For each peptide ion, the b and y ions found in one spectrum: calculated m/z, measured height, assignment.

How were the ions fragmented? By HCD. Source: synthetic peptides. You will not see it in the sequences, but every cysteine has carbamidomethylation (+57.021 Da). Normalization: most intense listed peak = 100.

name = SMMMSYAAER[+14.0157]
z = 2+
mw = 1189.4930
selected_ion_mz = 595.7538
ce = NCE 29
m/z       I(rel)    ion
-----------------------------
189.135   6         y1+
219.080   58        b2+
318.177   3         y2+
350.120   33        b3+
389.214   9         y3+
460.251   23        y4+
481.161   2         b4+
486.717   2         y8++
623.315   30        y5+
710.347   100       y6+
841.387   80        y7+
972.428   71        y8+
//

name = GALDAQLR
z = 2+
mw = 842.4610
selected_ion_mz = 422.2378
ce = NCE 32
m/z       I(rel)    ion
-----------------------------
129.066   8         b2+
175.119   10        y1+
242.150   3         b3+
288.203   6         y2+
358.208   1         y6++
416.262   9         y3+
428.214   2         b5+
487.299   57        y4+
602.326   100       y5+
715.410   26        y6+
//

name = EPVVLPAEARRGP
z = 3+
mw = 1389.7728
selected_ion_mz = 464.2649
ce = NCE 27
m/z       I(rel)    ion
-----------------------------
278.669   3         y5++
378.709   2         y7++
427.236   95        y8++
483.778   100       y9++
533.312   72        y10++
582.846   42        y11++
//

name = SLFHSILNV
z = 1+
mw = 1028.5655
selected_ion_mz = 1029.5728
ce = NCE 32
m/z       I(rel)    ion
-----------------------------
201.123   7         b2+
232.129   2         y2+
345.213   3         y3+
348.192   2         b3+
485.251   63        b4+
572.283   100       b5+
682.388   19        y6+
685.367   40        b6+
798.451   38        b7+
829.457   4         y7+
912.494   16        b8+
//

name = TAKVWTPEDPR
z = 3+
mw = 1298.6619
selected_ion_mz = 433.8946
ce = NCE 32
m/z       I(rel)    ion
-----------------------------
173.092   4         b2+
175.119   9         y1+
272.172   100       y2+
301.187   2         b3+
307.151   5         y5++
387.199   2         y3+
400.255   5         b4+
516.241   3         y4+
586.335   3         b5+
613.294   15        y5+
687.382   3         b6+
//

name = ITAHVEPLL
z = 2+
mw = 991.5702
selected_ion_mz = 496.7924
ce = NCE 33
m/z       I(rel)    ion
-----------------------------
132.102   71        y1+
215.139   11        b2+
245.186   10        y2+
326.177   15        b6++
342.239   13        y3+
374.703   41        b7++
423.235   31        b4+
522.303   40        b5+
651.346   100       b6+
748.399   48        b7+
861.483   29        b8+
//

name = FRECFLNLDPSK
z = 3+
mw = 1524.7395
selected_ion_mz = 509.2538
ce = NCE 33
m/z       I(rel)    ion
-----------------------------
147.113   8         y1+
234.145   13        y2+
297.129   5         b4++
304.177   4         b2+
331.198   100       y3+
370.663   5         b5++
427.205   1         b6++
433.219   5         b3+
446.225   17        y4+
540.768   1         b8++
559.309   16        y5+
593.250   42        b4+
673.352   50        y6+
740.318   62        b5+
786.436   9         y7+
853.403   10        b6+
967.445   8         b7+
//

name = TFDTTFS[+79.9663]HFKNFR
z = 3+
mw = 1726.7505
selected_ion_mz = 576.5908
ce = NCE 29
m/z       I(rel)    ion
-----------------------------
175.119   14        y1+
249.123   44        b2+
322.187   10        y2+
364.150   20        b3+
424.730   8         y6++
436.230   13        y3+
564.325   14        y4+
632.287   19        y9++
682.811   92        y10++
711.394   27        y5+
740.324   100       y11++
813.859   12        y12++
848.453   22        y6+
//